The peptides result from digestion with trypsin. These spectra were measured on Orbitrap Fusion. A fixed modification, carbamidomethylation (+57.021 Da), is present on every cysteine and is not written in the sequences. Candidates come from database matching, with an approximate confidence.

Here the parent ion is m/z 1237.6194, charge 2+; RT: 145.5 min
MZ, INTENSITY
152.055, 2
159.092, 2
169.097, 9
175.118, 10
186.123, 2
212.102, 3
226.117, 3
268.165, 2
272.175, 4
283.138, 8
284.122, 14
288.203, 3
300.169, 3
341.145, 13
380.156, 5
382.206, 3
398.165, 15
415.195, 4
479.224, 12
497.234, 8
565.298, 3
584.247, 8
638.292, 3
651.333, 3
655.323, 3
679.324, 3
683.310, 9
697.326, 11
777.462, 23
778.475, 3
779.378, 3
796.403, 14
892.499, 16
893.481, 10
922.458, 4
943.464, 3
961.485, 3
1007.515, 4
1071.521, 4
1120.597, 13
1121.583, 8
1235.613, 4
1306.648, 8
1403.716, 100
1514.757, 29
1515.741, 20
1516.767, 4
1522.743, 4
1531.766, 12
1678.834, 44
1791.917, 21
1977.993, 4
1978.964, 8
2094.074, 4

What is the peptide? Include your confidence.
VGGPADWLFQPADIDDLQTFLR
Match confidence: 0.99

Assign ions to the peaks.
y12 = 1403.716; y14 = 1678.834; y13-17 = 1514.757; y6 = 777.462; y15 = 1791.917; y7 = 892.499; int PAD = 284.122; b8 = 796.403; y9 = 1120.597; int GPAD = 341.145; b6-18 = 479.224; y13 = 1531.766; y1 = 175.118; b7 = 683.310; int PA = 169.097; y11 = 1306.648; b6 = 497.234; int GGPA = 283.138; int WL-28 = 272.175; y8 = 1007.515; y16 = 1977.993; b10 = 1071.521; int DWL = 415.195; y10 = 1235.613; int QP = 226.117; int WL = 300.169; b9 = 943.464; int GGP = 212.102; y2 = 288.203; b5 = 382.206; imm W = 159.092; a3 = 186.123

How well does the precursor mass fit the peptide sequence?
Using the theoretical m/z of 1237.6212, one obtains an error of -1.4 ppm.

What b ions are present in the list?
b5, b6, b7, b8, b9 and b10.

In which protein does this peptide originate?
UDP-N-acetylenolpyruvoylglucosamine reductase (murB, Q5LU58, Ruegeria pomeroyi), residues 25 to 46.